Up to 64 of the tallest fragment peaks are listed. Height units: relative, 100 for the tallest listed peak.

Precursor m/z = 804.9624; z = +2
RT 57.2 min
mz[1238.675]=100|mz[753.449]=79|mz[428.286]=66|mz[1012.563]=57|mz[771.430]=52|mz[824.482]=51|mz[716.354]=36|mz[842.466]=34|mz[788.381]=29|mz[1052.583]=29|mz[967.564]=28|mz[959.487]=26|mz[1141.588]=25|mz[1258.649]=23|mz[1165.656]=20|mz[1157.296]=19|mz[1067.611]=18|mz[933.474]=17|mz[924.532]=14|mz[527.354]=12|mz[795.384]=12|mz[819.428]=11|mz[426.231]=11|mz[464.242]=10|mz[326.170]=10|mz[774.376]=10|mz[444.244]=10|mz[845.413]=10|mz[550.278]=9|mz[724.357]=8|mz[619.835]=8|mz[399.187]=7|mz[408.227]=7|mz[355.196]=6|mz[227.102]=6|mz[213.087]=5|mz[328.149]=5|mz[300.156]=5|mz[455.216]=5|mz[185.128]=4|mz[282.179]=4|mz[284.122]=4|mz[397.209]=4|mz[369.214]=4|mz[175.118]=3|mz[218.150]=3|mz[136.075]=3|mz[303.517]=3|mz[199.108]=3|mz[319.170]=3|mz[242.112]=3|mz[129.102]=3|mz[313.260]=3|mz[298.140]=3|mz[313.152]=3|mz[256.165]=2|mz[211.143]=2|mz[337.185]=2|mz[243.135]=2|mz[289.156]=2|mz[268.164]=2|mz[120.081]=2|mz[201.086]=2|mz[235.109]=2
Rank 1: ALSTALEVAPEVPLAK
Match probability: 99%
Mods: none
Elemental formula: C73H125N17O23
Calculated monoisotopic mass: 1607.9134 Da
Precursor error: -2.0 ppm
Intensity explained: 28%
Backbone bonds with an ion: 7 of 15
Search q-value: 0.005
Peptide ends: one end was not made by the enzyme
Order not shown by the fragments: A1-L2, S3-A5, L6-V8, P10-E11, P13-L14, A15-K16
Ion assignments:
129.102 y(1)-H2O
185.128 b(2)
218.150 y(2)
268.164 VAP internal
282.179 PLA internal
298.140 APE internal
300.156 EVA internal
326.170 PEV internal
355.196 b(4)-H2O
397.209 EVAP internal
426.231 b(5)-H2O
428.286 y(4)
444.244 b(5)
527.354 y(5)
753.449 y(7)
824.482 y(8)

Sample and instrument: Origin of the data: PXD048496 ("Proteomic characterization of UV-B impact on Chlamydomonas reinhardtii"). Origin (species): Chlamydomonas reinhardtii. The study examines how UV-B exposure changes the proteome of the green alga Chlamydomonas reinhardtii, with attention to photoprotection and light-harvesting complex proteins. Cells were exposed to UV-B or kept under a UV-B-blocking filter, both under dim white light, for 16 h, in three biological replicates each. The sample: material: cells, membrane-enriched pellet; treatment: control (UV-B blocked); time: 16 h; medium: High Salt Medium. Digestion was done with trypsin. Note that the instrument was Q Exactive HF.